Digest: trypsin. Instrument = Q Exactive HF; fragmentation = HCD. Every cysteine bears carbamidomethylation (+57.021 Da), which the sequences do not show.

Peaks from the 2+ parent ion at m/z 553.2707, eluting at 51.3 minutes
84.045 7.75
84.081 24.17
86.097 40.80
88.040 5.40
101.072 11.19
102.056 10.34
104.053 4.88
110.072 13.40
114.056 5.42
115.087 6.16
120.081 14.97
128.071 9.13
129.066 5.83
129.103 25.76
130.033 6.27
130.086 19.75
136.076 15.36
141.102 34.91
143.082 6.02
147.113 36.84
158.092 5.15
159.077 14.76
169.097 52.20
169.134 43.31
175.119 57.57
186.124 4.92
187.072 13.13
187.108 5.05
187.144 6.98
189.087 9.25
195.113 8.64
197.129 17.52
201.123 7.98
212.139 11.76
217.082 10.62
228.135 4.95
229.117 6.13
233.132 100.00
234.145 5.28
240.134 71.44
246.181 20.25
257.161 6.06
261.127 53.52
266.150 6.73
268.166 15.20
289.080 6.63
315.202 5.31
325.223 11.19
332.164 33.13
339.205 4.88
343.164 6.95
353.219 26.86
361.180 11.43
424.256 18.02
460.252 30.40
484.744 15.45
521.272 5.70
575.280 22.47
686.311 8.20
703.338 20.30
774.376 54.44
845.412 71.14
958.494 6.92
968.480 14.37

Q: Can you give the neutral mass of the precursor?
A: With 1.00728 as the proton mass, (m/z − 1.00728) × 2 = 1104.527 Da.

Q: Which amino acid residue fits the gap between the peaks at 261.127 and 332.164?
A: The distance between the peaks is 71.037, which fits the residue mass of alanine (A), 71.037.

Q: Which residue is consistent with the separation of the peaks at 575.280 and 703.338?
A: Observed difference: 128.058. Matching residue: glutamine (Q). Residue mass: 128.059.

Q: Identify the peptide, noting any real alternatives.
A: M(ox)LAAQDVADR (secure)

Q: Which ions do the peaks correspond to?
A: y1 175.119; y3 361.180; y4 460.252; y5 575.280; y6 703.338; y7 774.376; y8 845.412; y9 958.494; b2 261.127; b3 332.164; y1-17 158.092; y6-17 686.311; y6-18^2 343.164; b2-64 197.129; b3-64 268.166; b4-64 339.205; a2 233.132; prec-64^2 521.272; AA-28 internal 115.087; AA internal 143.082; AD-28 internal 159.077; AD internal 187.072; Imm-Q-17 84.045; Imm-L/I 86.097; Imm-D 88.040; Imm-Q 101.072; Imm-M 104.053

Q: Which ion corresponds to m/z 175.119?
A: Assignment for m/z 175.119: y1, i.e. the last residue (R), charge 1+.

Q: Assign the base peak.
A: m/z 233.132: a2, the first 2 residues (ML), charge 1+, minus CO.

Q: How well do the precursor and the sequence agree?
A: The deviation from the calculated m/z of 553.2690 is +3.2 ppm.